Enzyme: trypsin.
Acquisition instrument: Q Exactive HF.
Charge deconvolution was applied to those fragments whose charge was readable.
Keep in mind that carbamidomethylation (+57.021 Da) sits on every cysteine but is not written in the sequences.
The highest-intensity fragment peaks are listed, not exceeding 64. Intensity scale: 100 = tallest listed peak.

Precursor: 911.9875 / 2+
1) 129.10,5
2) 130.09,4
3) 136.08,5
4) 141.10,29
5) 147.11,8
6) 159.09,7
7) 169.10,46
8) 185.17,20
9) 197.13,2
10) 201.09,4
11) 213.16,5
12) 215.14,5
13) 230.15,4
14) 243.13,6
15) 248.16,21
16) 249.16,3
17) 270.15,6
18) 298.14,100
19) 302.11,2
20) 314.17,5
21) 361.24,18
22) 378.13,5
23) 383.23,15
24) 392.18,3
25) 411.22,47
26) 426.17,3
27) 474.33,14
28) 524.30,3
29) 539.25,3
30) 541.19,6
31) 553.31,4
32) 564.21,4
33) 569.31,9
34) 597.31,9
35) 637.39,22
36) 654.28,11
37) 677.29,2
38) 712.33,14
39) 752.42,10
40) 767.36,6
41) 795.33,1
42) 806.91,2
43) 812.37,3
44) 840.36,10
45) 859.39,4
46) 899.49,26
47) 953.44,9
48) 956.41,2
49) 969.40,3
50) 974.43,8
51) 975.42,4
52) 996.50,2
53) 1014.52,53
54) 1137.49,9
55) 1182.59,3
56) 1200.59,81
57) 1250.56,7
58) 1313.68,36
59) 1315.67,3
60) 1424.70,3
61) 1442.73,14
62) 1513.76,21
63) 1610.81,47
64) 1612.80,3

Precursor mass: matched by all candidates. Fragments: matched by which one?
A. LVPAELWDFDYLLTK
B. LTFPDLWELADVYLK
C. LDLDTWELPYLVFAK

LVPAELWDFDYLLTK, listed as A. Matching b and y ions: 14 for A, 2 for B and 1 for C.

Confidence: confident
Ions assigned: PAE internal = 298.14; y9 = 1200.59; y8 = 1014.52; PAEL internal = 411.22; y13 = 1610.81; PA internal = 169.10; y10 = 1313.68; PA-CO internal = 141.10; y7 = 899.49; y5 = 637.39; y2 = 248.16; y12 = 1513.76; a2 = 185.17; y3 = 361.24; PAELWD internal = 712.33; y11 = 1442.73; y4 = 474.33; y6 = 752.42; PAELW internal = 597.31; y1 = 147.11; immonium W = 159.09; DFDY internal = 541.19; EL internal = 243.13; AEL internal = 314.17; immonium Y = 136.08; y1-H2O = 129.10; LT internal = 215.14; DFD internal = 378.13; b2 = 213.16; WDFD internal = 564.21; y2-H2O = 230.15; y1-NH3 = 130.09; AE internal = 201.09; FDYL internal = 539.25; DYL internal = 392.18; FDY internal = 426.17; y11-H2O = 1424.70; y9-H2O = 1182.59; y8-H2O = 996.50; VP internal = 197.13; WD internal = 302.11